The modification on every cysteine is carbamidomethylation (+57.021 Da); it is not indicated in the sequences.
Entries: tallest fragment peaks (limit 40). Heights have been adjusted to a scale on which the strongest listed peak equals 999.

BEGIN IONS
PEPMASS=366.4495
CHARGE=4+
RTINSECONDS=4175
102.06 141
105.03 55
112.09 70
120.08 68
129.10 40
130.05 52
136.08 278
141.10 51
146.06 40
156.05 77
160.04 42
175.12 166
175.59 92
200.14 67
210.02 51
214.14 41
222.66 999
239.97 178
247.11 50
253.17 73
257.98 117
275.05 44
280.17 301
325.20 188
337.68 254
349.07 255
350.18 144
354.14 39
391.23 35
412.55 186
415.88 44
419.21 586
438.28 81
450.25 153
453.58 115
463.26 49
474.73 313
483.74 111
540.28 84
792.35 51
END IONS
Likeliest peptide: NLRLEYDDLRR (99%)
Chemical formula: C62H103N21O20; Calculated monoisotopic mass: 1461.7688 Da; Precursor mass error: +0.0 ppm; Bonds covered: 9 of 10; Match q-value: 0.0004; Protein match: Desmoplakin (DSP, P15924); Residues: 1726-1736; Taxon: Homo sapiens
Assignments: 175.12 y1, 222.66 y3++, 280.17 y4++, 337.68 y5++, 419.21 y6++, 483.74 y7++, 540.28 y8++, 412.55 y9+++, 450.25 y10+++, 214.14 y3-NH3++, 474.73 y7-H2O++, 200.14 a2, 102.06 Imm-E, 112.09 Imm-R-NH3, 136.08 Imm-Y

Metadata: The sample was taken from Homo sapiens. The sample: material: reconstructed human epidermis. Digest: trypsin. The instrument in this experiment was Q Exactive HF.